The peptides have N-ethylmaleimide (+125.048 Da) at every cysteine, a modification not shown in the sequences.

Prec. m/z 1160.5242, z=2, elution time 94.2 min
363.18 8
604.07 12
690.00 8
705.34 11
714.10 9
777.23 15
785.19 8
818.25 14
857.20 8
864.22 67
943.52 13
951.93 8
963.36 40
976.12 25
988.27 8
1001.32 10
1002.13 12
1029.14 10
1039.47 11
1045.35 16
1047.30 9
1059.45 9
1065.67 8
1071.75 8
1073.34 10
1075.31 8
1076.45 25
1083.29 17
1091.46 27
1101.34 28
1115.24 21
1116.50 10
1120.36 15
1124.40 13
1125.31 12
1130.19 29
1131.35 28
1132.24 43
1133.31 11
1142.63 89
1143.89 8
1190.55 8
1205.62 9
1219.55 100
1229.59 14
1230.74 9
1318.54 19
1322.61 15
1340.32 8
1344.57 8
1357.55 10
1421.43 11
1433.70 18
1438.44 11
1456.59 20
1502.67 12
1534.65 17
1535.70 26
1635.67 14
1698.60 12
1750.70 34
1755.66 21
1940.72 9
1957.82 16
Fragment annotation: y3 +GMR 363.18; y6 +DIV 690.00; y7 +S 777.23; y8 +S 864.22; y9 +V 963.36; y10 +I 1076.45; y11 +E 1205.62; y13 +TD 1421.43; y14 +N 1535.70; y15 +Y 1698.60; y16 +G 1755.66; y17²⁺ +F 951.93; b7 785.19; b10 +NTD 1115.24; b12 +EI 1357.55; b13 +V 1456.59; b18 1957.82; y10-NH3 1059.45; b6-H2O 604.07; b12-NH3 1340.32; b13-H2O 1438.44; b18-NH3 1940.72
Assignment: SNESFGYNTDEIVSSDIVGMR
Probability: 99%
Other candidates: nothing close
Formula: C97H150N26O38S
Calculated monoisotopic mass: 2319.0325 Da
Cleavages seen: 12 of 20
Measured neutral mass: 2319.034 Da
Residues whose order the peaks leave open: S1-S4, T9-D10, D16-V18, G19-R21

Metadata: Protein digestion was performed with trypsin. Which instrument and fragmentation? Orbitrap Fusion Lumos and CID. Fragments were measured at unit resolution, so match them within 0.5 m/z.